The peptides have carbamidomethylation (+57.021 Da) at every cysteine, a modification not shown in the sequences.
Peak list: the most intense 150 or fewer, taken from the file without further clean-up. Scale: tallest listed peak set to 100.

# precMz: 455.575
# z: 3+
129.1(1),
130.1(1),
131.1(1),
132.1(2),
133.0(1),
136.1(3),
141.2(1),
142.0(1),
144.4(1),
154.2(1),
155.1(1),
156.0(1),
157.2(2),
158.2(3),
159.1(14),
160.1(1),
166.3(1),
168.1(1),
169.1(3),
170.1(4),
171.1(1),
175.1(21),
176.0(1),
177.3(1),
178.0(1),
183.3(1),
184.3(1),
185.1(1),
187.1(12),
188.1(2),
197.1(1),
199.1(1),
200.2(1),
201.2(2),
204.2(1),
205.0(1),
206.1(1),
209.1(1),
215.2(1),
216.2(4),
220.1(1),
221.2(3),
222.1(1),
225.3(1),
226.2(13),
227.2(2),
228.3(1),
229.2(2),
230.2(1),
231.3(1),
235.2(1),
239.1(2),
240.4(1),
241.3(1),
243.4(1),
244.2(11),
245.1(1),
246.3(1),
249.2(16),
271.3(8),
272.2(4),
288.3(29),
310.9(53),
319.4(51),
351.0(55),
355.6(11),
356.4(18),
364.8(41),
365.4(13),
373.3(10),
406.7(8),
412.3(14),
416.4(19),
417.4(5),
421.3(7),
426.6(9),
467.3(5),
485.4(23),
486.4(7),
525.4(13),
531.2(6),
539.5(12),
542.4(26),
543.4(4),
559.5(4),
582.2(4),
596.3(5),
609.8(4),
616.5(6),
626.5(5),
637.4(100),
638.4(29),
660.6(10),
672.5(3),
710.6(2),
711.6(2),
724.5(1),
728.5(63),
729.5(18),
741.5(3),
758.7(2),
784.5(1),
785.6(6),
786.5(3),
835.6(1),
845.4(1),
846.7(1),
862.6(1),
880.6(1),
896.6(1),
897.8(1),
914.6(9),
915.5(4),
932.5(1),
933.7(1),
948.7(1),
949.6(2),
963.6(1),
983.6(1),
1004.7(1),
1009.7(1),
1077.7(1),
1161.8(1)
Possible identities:
1) KNLEGWWYIR (confidence 0.99)
Theoretical neutral mass: 1363.7037 Da
Intensity explained: 58%
Bonds covered: 7 of 9
Organism: Homo sapiens
Precursor neutral mass: 1363.703 Da
Residues the ladder does not order: K1-L3
Peak annotations: 175.1 (y1); 288.3 (y2); 637.4 (y4); 319.4 (y4^2); 412.3 (y5^2); 356.4 (b3); 485.4 (b4); 542.4 (b5); 728.5 (b6); 364.8 (b6^2); 914.6 (b7); 539.5 (b8^2); 158.2 (y1-NH3); 271.3 (y2-NH3); 467.3 (b4-H2O); 226.2 (b2-NH3 or y3^2); 136.1 (imm(Y)); 159.1 (imm(W)); 486.4 (b4 isotope); 543.4 (b5 isotope); 638.4 (y4 isotope); 729.5 (b6 isotope); 915.5 (b7 isotope)

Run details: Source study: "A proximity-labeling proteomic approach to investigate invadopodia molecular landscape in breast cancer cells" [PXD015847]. The biological material was derived from Homo sapiens. The peptides result from digestion with trypsin. Mass spectrometer: LTQ Orbitrap Velos. MS2 resolution: low (0.5 m/z tolerance).